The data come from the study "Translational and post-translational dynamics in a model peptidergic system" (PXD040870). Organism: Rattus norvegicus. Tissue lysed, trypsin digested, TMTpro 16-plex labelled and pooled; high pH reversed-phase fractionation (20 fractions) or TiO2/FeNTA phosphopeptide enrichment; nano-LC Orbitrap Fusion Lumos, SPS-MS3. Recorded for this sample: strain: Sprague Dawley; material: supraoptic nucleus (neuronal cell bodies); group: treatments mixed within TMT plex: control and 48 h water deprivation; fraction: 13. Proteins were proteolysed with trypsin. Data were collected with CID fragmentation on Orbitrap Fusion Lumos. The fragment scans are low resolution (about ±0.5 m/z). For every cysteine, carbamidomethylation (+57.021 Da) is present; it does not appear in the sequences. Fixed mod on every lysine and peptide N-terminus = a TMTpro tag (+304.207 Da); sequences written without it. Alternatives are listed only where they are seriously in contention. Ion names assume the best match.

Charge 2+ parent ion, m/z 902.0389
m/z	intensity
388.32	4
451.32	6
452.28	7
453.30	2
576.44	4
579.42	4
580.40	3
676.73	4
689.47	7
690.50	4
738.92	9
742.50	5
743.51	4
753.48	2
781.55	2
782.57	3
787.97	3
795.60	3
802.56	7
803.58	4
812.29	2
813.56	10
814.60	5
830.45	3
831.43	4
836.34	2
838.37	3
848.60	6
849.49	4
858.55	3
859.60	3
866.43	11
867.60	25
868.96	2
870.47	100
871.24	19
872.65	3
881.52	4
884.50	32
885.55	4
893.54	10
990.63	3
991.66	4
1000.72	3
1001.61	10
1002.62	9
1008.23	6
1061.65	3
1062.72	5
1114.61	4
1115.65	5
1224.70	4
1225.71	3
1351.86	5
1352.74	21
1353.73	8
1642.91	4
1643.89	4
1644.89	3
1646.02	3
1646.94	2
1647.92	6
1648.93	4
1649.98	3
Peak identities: 451.32: y1 +K, 579.42: y3 +GA, 742.50: y4 +Y, 813.56: y5 +A, 1001.61: y7 +GM, 1114.61: y8 +L, 576.44: b3 +SAL, 689.47: b4 +I, 802.56: b5 +L, 859.60: b6 +G, 990.63: b7 +M, 1061.65: b8 +A, 1224.70: b9 +Y, 1352.74: b11 +GA, 690.50: b4 isotope, 803.58: b5 isotope, 814.60: y5 isotope, 1225.71: b9 isotope, 1353.73: b11 isotope
ID: SALILGMAYGAK
Assignment confidence: 99%
Chemical formula: C70[13C]14H141N15[15N]4O21S; Theoretical neutral mass: 1802.0621 Da; Intensity explained: 25%; Bonds covered: 8 of 11; Protein match: ATP synthase F(0) complex subunit e, mitochondrial (Atp5me, P29419); Residues: 17-28; Species: Rattus norvegicus; Termini: one end was not made by the enzyme; Order taken from the database: S1-L3, G10-A11